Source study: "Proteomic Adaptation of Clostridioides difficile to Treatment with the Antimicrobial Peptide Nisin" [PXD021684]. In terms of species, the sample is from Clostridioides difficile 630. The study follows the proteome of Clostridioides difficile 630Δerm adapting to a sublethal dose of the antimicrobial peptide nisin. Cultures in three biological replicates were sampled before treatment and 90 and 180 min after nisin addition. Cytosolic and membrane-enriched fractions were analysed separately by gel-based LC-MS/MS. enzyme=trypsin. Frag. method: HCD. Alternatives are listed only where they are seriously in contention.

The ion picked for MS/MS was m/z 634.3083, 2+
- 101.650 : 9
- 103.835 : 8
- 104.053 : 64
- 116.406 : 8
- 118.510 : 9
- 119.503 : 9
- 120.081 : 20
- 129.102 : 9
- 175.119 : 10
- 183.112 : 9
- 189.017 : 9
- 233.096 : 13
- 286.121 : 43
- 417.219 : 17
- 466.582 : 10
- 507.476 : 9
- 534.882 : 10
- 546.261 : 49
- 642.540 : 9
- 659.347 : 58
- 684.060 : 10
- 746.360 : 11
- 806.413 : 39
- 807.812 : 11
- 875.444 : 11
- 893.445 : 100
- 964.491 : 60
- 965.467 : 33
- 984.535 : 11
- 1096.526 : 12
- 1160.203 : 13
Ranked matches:
1. ATMASFIENQR: near certain, 99%
Mods: none; Formula: C53H86N16O18S; Explained intensity: 68%; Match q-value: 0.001; From protein: Cytochrome C assembly protein (CD630_30100, Q184J9); Observed mass: 1266.602 Da
Annotated peaks: y7+ at 893.445, immonium M at 104.053, y8+ at 964.491, y5+ at 659.347, y4+ at 546.261, b3-H2O+ at 286.121, y6+ at 806.413, immonium F at 120.081, y3+ at 417.219, int(TM) at 233.096, y1+ at 175.119